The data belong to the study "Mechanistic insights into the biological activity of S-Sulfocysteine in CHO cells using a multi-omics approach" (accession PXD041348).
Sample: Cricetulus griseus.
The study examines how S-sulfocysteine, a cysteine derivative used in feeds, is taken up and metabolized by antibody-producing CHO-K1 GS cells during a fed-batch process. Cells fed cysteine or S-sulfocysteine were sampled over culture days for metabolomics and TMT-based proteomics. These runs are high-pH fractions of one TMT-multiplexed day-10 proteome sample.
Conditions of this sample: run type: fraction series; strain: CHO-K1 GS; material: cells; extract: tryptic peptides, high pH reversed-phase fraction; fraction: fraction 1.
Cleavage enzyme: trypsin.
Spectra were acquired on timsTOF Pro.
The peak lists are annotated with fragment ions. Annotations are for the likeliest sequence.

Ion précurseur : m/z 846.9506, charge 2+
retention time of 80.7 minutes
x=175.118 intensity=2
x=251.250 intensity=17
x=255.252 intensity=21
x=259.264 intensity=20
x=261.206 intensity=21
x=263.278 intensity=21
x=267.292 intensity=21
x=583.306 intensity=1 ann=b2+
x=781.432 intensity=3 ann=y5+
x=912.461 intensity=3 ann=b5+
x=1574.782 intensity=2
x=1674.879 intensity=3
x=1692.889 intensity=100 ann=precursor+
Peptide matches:
#1 (+304.21)-DYTLDGESGK(+304.21) (weak)
Precursor neutral mass: 1691.887 Da